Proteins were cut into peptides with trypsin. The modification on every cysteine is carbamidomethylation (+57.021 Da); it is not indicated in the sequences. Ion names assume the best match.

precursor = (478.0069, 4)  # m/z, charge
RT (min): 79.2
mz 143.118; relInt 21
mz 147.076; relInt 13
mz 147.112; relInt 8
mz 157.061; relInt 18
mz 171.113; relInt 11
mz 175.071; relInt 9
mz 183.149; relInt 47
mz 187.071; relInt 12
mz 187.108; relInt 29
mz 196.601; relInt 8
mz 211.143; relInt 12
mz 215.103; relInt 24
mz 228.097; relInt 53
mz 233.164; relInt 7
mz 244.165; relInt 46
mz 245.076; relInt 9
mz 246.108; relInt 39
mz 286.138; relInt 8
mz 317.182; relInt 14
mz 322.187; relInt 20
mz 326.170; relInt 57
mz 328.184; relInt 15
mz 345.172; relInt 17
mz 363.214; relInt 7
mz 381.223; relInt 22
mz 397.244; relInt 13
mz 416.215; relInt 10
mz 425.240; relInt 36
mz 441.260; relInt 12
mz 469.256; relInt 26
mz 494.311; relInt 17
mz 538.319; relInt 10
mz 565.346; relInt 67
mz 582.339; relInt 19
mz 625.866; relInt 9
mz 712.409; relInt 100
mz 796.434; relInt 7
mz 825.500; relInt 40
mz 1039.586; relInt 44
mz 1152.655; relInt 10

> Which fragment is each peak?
{"147.11": "y1 +K", "244.17": "y2 +P", "381.22": "y3 +H", "494.31": "y4 +L", "565.35": "y5 +A", "712.41": "y6 +F", "825.50": "y7 +L", "1039.59": "y9 +DV", "1152.66": "y10 +I", "175.07": "b2 +SS", "246.11": "b3 +A", "345.17": "b4 +V", "416.22": "b5 +A", "363.21": "y3-H2O", "157.06": "b2-H2O", "228.10": "b3-H2O", "147.08": "a2", "317.18": "a4", "143.12": "internal AV-CO", "171.11": "internal AV", "183.15": "internal PI-CO", "187.07": "internal AD", "187.11": "internal DV-CO", "211.14": "internal PI", "215.10": "internal DV", "245.08": "internal DE", "286.14": "internal VAD", "322.19": "internal ALH", "326.17": "internal PID", "328.18": "internal IDV", "425.24": "internal PIDV", "469.26": "internal FALH", "538.32": "internal PIDVL"}

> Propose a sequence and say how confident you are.
1. SSAVADEPIDVLFALHPK (firm)

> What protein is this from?
DJ-1/PfpI domain-containing protein (SMACR_00892, A0A8S8ZPG9), residues 5 to 22.